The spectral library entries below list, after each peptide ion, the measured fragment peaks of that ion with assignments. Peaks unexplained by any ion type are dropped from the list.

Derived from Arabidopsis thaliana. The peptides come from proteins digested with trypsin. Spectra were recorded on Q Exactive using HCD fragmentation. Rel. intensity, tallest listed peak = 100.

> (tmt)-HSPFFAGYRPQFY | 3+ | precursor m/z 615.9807
120.081	63	imm(F)
136.076	21	imm(Y)
182.081	20	y1
218.629	9	b2-H2O++
227.634	10	b2++
230.170	30	intact tag
267.155	13	b3-H2O++
276.161	18	b3++
329.148	8	y2
339.235	6	a1
349.695	40	b4++
367.229	39	b1
377.195	11	internal-GYR
423.228	8	b5++
426.266	9	a2
436.250	37	b2-H2O
448.229	11	internal-AGYR
454.261	91	b2
537.235	5	y4-NH3
551.317	5	b3
554.260	14	y4
646.834	5	b9++
647.339	6	b9++ isotope
670.388	31	a4
698.382	81	b4
710.359	9	y5
759.395	18	b11++
817.455	7	a5
845.453	11	b5
873.426	18	y6
913.413	5	y7-NH3
930.447	100	y7
984.449	6	y8-NH3
1001.483	92	y8
1148.552	44	y9
1295.611	6	y10
Confidence: 99%

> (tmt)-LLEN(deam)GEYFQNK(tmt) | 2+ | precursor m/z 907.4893
120.081	5	imm(F)
230.170	100	intact tag
315.259	16	a1
343.254	28	b1
376.275	44	y1
456.338	17	b2
490.318	12	y2
557.388	4	a3
585.382	21	b3
618.378	8	y3
700.407	61	b4
757.424	9	b5
886.475	11	b6
928.502	9	y5
1049.536	6	b7
1057.546	4	y6
1114.572	52	y7
1196.601	6	b8
1229.603	20	y8
1358.648	8	y9
1471.728	6	y10
Confidence: 99%

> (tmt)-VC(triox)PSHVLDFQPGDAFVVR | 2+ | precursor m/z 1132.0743
175.119	28	y1
230.170	37	intact tag
270.108	6	internal-PGD
274.187	6	y2
301.243	26	a1
322.151	7	internal-PSH
329.238	81	b1
421.217	6	internal-PSHV
480.231	33	b2
520.328	12	y4
587.284	7	internal-PGDAFV
591.361	100	y5
636.321	13	a4
646.306	22	b4-H2O
649.331	6	internal-PSHVLD
664.315	15	b4
773.384	31	a5
783.363	31	b5-H2O
801.378	16	b5
843.439	10	y8-NH3
860.462	74	y8
872.445	21	a6
900.443	20	b6
988.520	14	y9
1013.536	18	b7
1128.552	16	b8
1135.588	83	y10
1250.612	26	y11
1275.623	6	b9
1363.696	51	y12
1403.678	11	b10
1462.772	29	y13
1783.910	7	y16
Confidence: 90%